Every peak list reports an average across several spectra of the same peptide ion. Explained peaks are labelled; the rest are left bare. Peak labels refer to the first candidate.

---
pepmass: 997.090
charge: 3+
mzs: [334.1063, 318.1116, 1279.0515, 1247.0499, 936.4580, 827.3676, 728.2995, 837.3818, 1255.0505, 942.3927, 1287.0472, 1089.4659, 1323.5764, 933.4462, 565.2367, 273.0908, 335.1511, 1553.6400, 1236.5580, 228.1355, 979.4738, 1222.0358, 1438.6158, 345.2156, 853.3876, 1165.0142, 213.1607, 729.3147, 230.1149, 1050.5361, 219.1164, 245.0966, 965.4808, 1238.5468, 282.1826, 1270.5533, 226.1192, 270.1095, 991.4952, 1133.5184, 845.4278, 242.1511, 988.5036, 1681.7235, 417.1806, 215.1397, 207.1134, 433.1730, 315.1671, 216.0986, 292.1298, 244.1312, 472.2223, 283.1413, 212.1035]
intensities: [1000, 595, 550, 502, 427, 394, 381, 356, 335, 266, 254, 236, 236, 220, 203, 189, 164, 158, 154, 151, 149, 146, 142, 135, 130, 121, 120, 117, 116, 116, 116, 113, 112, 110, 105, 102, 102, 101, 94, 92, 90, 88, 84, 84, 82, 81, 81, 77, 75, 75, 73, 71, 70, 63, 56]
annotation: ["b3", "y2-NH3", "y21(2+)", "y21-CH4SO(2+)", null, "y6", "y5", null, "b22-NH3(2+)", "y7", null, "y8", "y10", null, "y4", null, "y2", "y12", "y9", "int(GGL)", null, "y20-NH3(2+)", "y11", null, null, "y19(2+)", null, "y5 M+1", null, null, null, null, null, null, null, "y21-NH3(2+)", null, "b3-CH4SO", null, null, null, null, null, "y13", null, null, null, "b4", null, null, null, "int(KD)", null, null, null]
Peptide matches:
- DAM[+15.9949]VPMGGLLC[+57.0215]M[+15.9949]KDDSFFDVYTEC[+57.0215]R	0.50
- DAMVPM[+15.9949]GGLLC[+57.0215]M[+15.9949]KDDSFFDVYTEC[+57.0215]R	0.45
- DAM[+15.9949]VPM[+15.9949]GGLLC[+57.0215]MKDDSFFDVYTEC[+57.0215]R	0.05
These differ only in where the modification sits.

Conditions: The sample comes from Escherichia coli. Precursors were fragmented using HCD.